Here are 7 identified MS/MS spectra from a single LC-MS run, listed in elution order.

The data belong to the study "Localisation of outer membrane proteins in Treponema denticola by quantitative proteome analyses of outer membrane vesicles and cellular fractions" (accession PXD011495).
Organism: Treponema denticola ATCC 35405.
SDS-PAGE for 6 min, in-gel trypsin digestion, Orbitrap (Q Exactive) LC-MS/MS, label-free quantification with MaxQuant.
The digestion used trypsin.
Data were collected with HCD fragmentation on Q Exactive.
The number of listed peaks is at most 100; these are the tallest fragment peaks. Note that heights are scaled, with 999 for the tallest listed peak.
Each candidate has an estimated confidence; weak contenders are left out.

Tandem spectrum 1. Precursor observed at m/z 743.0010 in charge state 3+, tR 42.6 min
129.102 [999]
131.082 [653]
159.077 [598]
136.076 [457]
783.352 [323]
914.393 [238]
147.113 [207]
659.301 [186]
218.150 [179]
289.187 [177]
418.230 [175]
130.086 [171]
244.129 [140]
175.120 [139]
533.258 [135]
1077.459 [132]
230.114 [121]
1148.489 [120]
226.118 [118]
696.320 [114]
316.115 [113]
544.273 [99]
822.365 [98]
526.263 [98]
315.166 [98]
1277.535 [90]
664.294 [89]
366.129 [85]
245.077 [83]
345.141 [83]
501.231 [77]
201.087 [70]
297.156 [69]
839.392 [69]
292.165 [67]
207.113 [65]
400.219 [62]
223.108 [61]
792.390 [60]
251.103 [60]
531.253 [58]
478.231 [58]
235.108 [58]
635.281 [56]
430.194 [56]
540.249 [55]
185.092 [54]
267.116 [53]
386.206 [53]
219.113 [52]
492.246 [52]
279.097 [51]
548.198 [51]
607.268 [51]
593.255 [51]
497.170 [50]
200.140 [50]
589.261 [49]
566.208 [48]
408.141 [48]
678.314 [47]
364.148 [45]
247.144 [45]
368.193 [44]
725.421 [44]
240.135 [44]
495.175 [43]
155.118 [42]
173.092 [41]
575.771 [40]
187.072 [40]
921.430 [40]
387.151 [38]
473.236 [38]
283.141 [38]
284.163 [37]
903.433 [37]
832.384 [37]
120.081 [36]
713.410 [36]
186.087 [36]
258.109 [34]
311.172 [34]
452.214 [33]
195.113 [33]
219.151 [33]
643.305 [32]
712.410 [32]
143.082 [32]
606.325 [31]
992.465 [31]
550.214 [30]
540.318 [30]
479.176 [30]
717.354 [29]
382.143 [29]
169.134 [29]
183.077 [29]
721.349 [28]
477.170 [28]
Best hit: SAADKADYKEAYMSYDEAAK, probability 0.99
Elemental formula: C96H143N23O36S
Precursor mass error: +1.1 ppm
Cleavages seen: 18 of 19
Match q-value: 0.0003
Organism: Treponema denticola
Explained peaks:
ion	m/z
y1-H2O	129.102
y1-NH3	130.086
a2	131.082
immonium Y	136.076
internal AA	143.082
y1	147.113
b2	159.077
internal EA-CO	173.092
internal EA-H2O	183.077
internal AD	187.072
y2-H2O	200.140
internal EA	201.087
internal AY-CO	207.113
y2	218.150
y2 isotope	219.151
internal SY-CO	223.108
b3	230.114
internal AY	235.108
internal DK	244.129
internal DE	245.077
internal SY	251.103
internal AAD	258.109
internal DY	279.097
y3	289.187
internal YK	292.165
internal ADK	315.166
internal DEA	316.115
b4	345.141
internal EAY	364.148
internal SYD	366.129
internal YMS	382.143
internal AADK	386.206
internal DEAA	387.151
y4-H2O	400.219
internal YDE	408.141
y4	418.230
internal DKAD	430.194
b5	473.236
internal KADY	478.231
internal YDEA	479.176
internal YKEA	492.246
internal SYDE	495.175
internal MSYD	497.170
b6-H2O	526.263
b10-H2O 2+	531.253
y5	533.258
b10 2+	540.249
b6	544.273
b11 2+	575.771
b7	659.301
y6-H2O	678.314
y6	696.320
y7	783.352
b8	822.365
y8	914.393
y9	1077.459
y10	1148.489
y11	1277.535

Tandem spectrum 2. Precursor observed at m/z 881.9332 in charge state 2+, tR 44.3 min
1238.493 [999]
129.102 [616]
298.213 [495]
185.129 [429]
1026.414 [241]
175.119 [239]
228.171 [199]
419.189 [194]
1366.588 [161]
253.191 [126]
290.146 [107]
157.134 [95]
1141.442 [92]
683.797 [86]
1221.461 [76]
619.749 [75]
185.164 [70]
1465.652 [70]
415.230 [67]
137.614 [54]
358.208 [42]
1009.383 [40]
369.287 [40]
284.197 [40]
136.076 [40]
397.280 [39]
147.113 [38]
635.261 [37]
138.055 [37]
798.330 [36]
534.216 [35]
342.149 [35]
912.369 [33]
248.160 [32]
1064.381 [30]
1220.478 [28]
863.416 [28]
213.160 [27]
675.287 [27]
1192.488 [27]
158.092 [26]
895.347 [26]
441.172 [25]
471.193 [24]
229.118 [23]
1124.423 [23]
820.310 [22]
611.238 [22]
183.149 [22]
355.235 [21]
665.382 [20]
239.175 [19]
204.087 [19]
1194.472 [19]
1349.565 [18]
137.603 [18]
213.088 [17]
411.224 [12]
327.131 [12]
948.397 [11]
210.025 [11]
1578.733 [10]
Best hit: LAIVKPDNNYTDEDR, probability 0.99
Elemental formula: C75H119N21O28
Precursor mass error: -0.8 ppm
Cleavages seen: 13 of 14
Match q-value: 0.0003
Organism: Treponema denticola
Explained peaks:
ion	m/z
immonium Y	136.076
a2	157.134
y1-NH3	158.092
y1	175.119
b2	185.129
internal IV-CO	185.164
internal PD	213.088
internal IV	213.160
internal VK	228.171
internal AIV	284.197
y2	290.146
b3	298.213
internal PDN	327.131
a4	369.287
b4	397.280
y3	419.189
internal PDNN	441.172
y4	534.216
y10-NH3 2+	611.238
y10 2+	619.749
y5	635.261
y11-NH3 2+	675.287
y11 2+	683.797
y6	798.330
y7-NH3	895.347
y7	912.369
y8-NH3	1009.383
y8	1026.414
y9-NH3	1124.423
y9	1141.442
y10-H2O	1220.478
y10-NH3	1221.461
y10	1238.493
y11-NH3	1349.565
y11	1366.588
y12	1465.652
y13	1578.733

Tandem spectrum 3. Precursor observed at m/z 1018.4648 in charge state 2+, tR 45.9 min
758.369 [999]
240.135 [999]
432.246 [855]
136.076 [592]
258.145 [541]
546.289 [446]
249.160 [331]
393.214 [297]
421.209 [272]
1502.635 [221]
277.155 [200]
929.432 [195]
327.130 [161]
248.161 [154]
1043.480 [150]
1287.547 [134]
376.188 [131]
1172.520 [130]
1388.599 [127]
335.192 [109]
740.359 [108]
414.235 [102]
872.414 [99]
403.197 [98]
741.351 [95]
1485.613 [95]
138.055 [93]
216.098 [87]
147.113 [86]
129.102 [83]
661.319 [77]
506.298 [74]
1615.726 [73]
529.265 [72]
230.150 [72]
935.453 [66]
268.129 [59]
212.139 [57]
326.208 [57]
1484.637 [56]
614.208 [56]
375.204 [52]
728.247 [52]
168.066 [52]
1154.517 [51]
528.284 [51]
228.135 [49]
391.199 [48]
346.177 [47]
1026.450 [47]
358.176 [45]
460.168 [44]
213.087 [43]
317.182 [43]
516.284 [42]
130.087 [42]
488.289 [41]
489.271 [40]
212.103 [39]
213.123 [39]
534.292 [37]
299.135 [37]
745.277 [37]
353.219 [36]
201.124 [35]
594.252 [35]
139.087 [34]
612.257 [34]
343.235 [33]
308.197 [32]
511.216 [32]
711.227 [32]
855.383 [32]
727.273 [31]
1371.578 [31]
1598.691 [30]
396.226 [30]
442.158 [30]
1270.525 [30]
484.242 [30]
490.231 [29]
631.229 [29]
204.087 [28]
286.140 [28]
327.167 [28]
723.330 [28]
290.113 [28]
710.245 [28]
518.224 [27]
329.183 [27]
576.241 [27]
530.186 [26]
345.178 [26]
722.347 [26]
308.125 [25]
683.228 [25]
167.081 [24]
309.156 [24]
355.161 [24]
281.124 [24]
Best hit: GSLYINTDENGNPDNPSTK, probability 0.99
Elemental formula: C84H130N24O35
Precursor mass error: +1.0 ppm
Cleavages seen: 16 of 18
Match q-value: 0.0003
Organism: Treponema denticola
Explained peaks:
ion	m/z
y1-H2O	129.102
y1-NH3	130.087
immonium Y	136.076
y1	147.113
internal SL	201.124
internal NP	212.103
internal PD	213.087
internal NT	216.098
internal IN	228.135
a3	230.150
b3-H2O	240.135
y2	248.161
internal LY-CO	249.160
b3	258.145
internal PST-H2O	268.129
internal LY	277.155
internal NPS-H2O	281.124
internal PST	286.140
internal NPS	299.135
y3-H2O	317.182
internal NPD	327.130
internal INT	329.183
y3	335.192
internal YIN	391.199
a4	393.214
b4-H2O	403.197
y4-H2O	414.235
b4	421.209
y4	432.246
internal NTDE	460.168
a5	506.298
internal PDNPS	511.216
b5-H2O	516.284
y5-NH3	529.265
b5	534.292
y5	546.289
y6	661.319
y7-H2O	740.359
y7	758.369
y8-NH3	855.383
y8	872.414
y9	929.432
y10-NH3	1026.450
y10	1043.480
y11-H2O	1154.517
y11	1172.520
y12-NH3	1270.525
y12	1287.547
y13-NH3	1371.578
y13	1388.599
y14-H2O	1484.637
y14-NH3	1485.613
y14	1502.635
y15-NH3	1598.691
y15	1615.726

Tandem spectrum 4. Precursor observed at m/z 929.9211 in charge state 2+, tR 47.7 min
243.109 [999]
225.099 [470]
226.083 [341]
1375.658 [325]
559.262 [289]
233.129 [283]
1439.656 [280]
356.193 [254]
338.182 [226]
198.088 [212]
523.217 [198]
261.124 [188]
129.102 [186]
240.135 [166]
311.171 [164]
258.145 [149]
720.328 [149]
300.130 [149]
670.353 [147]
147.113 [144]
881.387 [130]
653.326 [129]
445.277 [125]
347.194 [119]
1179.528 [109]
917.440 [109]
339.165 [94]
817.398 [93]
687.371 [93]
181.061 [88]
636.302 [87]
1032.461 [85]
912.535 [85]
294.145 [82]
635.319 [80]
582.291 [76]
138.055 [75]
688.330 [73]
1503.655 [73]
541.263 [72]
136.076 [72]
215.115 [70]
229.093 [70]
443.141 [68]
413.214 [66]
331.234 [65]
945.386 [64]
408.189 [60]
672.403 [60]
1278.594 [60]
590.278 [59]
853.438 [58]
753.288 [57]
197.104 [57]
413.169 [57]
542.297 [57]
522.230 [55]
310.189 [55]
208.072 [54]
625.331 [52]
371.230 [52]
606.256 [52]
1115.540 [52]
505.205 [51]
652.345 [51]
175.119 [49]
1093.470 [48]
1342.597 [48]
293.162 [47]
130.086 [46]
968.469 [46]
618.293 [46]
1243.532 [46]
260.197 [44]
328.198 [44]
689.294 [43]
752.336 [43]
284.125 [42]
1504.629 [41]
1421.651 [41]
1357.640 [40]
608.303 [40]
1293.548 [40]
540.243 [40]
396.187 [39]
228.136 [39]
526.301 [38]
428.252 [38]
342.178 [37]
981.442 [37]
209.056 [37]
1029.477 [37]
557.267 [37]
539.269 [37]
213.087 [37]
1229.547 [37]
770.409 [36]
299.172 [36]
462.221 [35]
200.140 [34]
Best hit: QNIPYFDM[Oxidation]M[Oxidation]KPDAEK, probability 0.99
Elemental formula: C81H123N19O27S2
Precursor mass error: -0.0 ppm
Cleavages seen: 8 of 14
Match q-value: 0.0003
Organism: Treponema denticola
Explained peaks:
ion	m/z
y1-H2O	129.102
y1-NH3	130.086
immonium Y	136.076
y1	147.113
a2	215.115
b2-H2O	225.099
b2-NH3	226.083
b2	243.109
y2-H2O	258.145
internal PDA	284.125
a3	328.198
b3-H2O	338.182
b3-NH3	339.165
y3	347.194
b3	356.193
internal PDAE	413.169
y4	462.221
internal PYFD	523.217
y5-H2O	541.263
y6	687.371
y12-CH4SO 2+	720.328
y12 2+	752.336
y7-CH4SO	770.409
y8-CH4SO	917.440
y8	981.442
y10	1243.532
y11-CH4SO	1342.597
y12-CH4SO	1439.656
y12	1503.655

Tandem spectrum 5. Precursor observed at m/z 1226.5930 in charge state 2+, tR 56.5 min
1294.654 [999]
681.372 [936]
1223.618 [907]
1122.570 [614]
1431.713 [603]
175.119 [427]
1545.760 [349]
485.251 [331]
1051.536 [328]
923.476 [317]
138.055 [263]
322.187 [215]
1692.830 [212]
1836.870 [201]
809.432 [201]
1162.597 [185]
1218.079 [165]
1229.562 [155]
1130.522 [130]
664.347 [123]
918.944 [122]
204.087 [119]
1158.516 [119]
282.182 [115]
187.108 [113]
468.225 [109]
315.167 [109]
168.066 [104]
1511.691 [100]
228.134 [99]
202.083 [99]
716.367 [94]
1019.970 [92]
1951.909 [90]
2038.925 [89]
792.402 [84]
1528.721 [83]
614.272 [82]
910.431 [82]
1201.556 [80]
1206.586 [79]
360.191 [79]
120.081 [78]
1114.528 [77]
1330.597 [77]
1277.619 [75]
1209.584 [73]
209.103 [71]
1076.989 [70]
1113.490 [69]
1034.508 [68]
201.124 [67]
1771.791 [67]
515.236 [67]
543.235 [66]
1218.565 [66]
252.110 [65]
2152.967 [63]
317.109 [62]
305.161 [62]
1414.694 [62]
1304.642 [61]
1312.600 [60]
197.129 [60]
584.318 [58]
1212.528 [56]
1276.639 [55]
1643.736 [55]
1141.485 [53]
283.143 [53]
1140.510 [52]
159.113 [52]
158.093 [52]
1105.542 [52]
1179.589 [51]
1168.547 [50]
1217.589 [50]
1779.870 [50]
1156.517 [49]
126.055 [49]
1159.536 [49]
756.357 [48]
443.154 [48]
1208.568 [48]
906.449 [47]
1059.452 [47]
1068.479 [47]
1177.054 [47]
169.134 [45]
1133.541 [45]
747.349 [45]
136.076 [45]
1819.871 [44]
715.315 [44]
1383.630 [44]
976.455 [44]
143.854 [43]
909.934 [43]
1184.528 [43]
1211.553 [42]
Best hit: VSINSDGSFNHATAQNQPVYFR, probability 0.99
Elemental formula: C107H158N32O35
Precursor mass error: +6.0 ppm
Cleavages seen: 21 of 21
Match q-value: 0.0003
Organism: Treponema denticola
Explained peaks:
ion	m/z
immonium F	120.081
immonium Y	136.076
y1-NH3	158.093
a2	159.113
internal PV-CO	169.134
y1	175.119
b2	187.108
internal PV	197.129
internal SI	201.124
internal NS	202.083
internal HA	209.103
internal IN	228.134
internal NH	252.110
b3-H2O	282.182
y2-NH3	305.161
internal SIN	315.167
internal NSD	317.109
y2	322.187
internal PVY	360.191
y3-NH3	468.225
y3	485.251
y4	584.318
y5-NH3	664.347
y5	681.372
y12 2+	716.367
b15-H2O 2+	756.357
y6-NH3	792.402
y6	809.432
y7-NH3	906.449
y16-H2O 2+	909.934
y16-NH3 2+	910.431
y16 2+	918.944
y7	923.476
y17 2+	976.455
y18 2+	1019.970
y8-NH3	1034.508
y8	1051.536
y19-NH3 2+	1068.479
y19 2+	1076.989
y9-NH3	1105.542
y9	1122.570
b21-H2O 2+	1130.522
y20 2+	1133.541
b11-H2O	1140.510
b11-NH3	1141.485
b11	1158.516
y21-NH3 2+	1168.547
y21 2+	1177.054
a12	1201.556
y10-NH3	1206.586
b12-H2O	1211.553
b12-NH3	1212.528
precursor-H2O 2+	1217.589
precursor-NH3 2+	1218.079
y10	1223.618
b12	1229.562
y11-H2O	1276.639
y11-NH3	1277.619
y11	1294.654
b13-H2O	1312.600
b13	1330.597
b14-H2O	1383.630
y12-NH3	1414.694
y12	1431.713
b15-H2O	1511.691
y13-NH3	1528.721
y13	1545.760
b16	1643.736
y14	1692.830
b17	1771.791
y15	1779.870
y16-NH3	1819.871
y16	1836.870
y17	1951.909
y18	2038.925
y19	2152.967

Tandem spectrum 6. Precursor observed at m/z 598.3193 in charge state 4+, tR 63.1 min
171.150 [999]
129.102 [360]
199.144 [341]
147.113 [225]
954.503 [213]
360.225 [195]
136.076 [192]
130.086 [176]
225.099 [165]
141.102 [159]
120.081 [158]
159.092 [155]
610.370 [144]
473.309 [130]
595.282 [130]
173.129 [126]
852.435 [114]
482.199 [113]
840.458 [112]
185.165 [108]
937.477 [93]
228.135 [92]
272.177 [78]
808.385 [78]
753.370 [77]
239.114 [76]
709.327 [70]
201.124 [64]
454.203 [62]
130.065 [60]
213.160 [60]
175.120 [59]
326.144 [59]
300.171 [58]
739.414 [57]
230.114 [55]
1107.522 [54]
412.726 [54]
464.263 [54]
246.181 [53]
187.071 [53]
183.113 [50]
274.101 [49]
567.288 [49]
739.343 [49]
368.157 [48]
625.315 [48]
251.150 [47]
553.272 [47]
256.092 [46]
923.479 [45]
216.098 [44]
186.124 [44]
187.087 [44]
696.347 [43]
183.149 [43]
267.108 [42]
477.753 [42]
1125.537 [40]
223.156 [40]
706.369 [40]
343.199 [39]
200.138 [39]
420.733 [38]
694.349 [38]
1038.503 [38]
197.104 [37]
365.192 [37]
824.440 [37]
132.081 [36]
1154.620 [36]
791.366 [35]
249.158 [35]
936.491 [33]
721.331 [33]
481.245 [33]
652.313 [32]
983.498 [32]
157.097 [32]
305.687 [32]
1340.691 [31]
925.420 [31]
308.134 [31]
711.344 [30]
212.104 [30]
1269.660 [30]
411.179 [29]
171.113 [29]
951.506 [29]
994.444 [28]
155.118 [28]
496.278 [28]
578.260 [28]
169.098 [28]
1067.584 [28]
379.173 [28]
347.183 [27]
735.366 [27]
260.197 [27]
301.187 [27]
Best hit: VVLWSHTAGVADSINTEHINVK, probability 0.99
Elemental formula: C106H168N30O33
Precursor mass error: +3.8 ppm
Cleavages seen: 13 of 21
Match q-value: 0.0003
Organism: Treponema denticola
Explained peaks:
ion	m/z
y1-H2O	129.102
y1-NH3	130.086
y1	147.113
internal GV	157.097
immonium W	159.092
internal VA	171.113
a2	171.150
internal SI-CO	173.129
internal SI-H2O	183.113
internal VL-CO	185.165
internal AD	187.071
internal SH-CO	197.104
b2	199.144
internal IN-CO	200.138
internal SI	201.124
internal TAG-H2O	212.104
internal VL	213.160
internal NT	216.098
internal HI-CO	223.156
internal SH	225.099
internal IN	228.135
internal TAG	230.114
internal HT	239.114
y2	246.181
internal HI	251.150
internal EH	267.108
internal LW-CO	272.177
internal LW	300.171
y5 2+	305.687
internal SHT-H2O	308.134
internal SHT	326.144
y3-NH3	343.199
y3	360.225
internal HIN	365.192
internal TEH	368.157
internal WSH	411.179
y7 2+	420.733
internal HINV	464.263
y4	473.309
y8 2+	477.753
internal NTEH	482.199
y5	610.370
y6	739.414
y7	840.458
y8-H2O	936.491
y8-NH3	937.477
b9	951.506
y8	954.503
y9	1067.584
y10	1154.620
y12	1340.691

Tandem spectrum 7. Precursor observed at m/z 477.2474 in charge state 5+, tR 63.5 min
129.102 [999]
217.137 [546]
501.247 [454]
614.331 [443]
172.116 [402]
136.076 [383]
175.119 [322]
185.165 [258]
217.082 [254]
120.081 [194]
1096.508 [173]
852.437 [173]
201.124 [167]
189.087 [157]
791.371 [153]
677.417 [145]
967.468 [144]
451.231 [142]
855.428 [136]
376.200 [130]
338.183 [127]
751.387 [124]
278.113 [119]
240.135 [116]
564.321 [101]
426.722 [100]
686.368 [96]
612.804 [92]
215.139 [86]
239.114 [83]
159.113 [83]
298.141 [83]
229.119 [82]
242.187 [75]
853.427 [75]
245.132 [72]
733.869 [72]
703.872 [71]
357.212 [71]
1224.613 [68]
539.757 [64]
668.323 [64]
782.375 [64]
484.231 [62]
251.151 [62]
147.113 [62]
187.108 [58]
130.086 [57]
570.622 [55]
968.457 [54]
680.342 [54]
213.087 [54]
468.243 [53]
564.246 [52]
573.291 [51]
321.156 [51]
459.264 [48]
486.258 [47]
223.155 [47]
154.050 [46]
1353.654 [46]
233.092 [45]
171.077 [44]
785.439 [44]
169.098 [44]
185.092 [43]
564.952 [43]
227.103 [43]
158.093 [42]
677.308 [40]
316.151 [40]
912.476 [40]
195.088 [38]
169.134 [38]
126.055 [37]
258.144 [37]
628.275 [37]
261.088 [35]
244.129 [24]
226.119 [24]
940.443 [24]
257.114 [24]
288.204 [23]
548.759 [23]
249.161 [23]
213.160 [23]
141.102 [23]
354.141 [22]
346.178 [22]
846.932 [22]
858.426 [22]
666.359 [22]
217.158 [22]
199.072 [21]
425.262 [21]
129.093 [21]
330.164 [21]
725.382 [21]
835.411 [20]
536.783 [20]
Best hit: MIVSEIKDIEKEDTHIYYR, probability 0.99
Elemental formula: C106H168N26O34S
Precursor mass error: +2.9 ppm
Cleavages seen: 14 of 18
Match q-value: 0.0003
Organism: Treponema denticola
Explained peaks:
ion	m/z
immonium Y	136.076
y1-NH3	158.093
internal VS-CO	159.113
internal VS-H2O	169.098
y1	175.119
internal IV-CO	185.165
internal VS	187.108
internal SE-CO	189.087
internal SE-H2O	199.072
internal DI-CO	201.124
internal IV	213.160
internal SE	217.082
a2	217.137
internal HI-CO	223.155
internal DI	229.119
internal TH	239.114
internal EK-H2O	240.135
internal IK	242.187
internal KD	244.129
b2	245.132
internal HI	251.151
internal EK	258.144
internal VSE-H2O	298.141
internal VSE	316.151
y2-NH3	321.156
internal SEI	330.164
y2	338.183
internal DTH	354.141
internal IKD	357.212
y5 2+	376.200
y6 2+	426.722
y7 2+	484.231
internal EIKD	486.258
y3	501.247
y8-H2O 2+	539.757
y8 2+	548.759
y13 3+	570.622
y9 2+	612.804
y4	614.331
y10-H2O 2+	668.323
y16 3+	680.342
y11 2+	733.869
y5	751.387
y12-H2O 2+	782.375
y6-NH3	835.411
y6	852.437
y13 2+	855.428
y7	967.468
y8	1096.508
y9	1224.613
y10	1353.654